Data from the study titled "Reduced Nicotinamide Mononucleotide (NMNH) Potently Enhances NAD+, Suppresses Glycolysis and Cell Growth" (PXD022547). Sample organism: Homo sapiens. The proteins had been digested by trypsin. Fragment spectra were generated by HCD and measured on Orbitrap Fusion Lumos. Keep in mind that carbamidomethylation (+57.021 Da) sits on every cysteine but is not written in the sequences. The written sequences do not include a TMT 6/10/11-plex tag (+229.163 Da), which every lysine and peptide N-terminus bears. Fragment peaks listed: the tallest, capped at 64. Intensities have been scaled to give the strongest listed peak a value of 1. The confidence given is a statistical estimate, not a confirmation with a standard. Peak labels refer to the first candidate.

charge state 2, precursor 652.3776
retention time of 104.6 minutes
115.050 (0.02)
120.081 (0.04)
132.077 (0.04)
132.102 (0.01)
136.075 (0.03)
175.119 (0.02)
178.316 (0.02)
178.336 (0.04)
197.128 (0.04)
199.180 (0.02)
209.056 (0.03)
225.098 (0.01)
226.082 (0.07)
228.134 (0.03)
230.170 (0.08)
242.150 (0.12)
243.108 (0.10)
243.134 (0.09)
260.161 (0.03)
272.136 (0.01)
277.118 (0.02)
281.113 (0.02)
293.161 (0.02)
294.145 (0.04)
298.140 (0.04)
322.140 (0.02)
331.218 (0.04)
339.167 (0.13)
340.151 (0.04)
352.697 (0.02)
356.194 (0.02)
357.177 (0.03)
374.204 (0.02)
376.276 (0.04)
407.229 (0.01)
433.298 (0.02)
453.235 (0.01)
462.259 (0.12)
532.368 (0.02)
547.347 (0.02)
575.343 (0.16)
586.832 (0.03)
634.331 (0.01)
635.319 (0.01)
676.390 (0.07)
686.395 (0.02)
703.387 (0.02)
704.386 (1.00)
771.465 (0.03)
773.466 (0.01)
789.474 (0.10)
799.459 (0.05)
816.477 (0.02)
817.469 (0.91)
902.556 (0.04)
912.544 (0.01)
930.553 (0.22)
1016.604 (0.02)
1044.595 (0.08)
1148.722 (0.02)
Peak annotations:
132.102 → y(1)
228.134 → internal LN
230.170 → whole tag
242.150 → y(2)-H2O
243.108 → internal NQ
243.134 → y(2)-NH3
260.161 → y(2)
331.218 → b(1)
356.194 → y(3)-H2O
357.177 → y(3)-NH3
374.204 → y(3)
462.259 → b(2)
547.347 → a(3)
575.343 → b(3)
676.390 → a(4)
704.386 → b(4)
789.474 → a(5)
799.459 → b(5)-H2O
817.469 → b(5)
902.556 → a(6)
912.544 → b(6)-H2O
930.553 → b(6)
1016.604 → a(7)
1044.595 → b(7)
Proposed peptides:
1. TMLELLNQL (prob. 75%)
2. TMLELINQL (prob. 25%)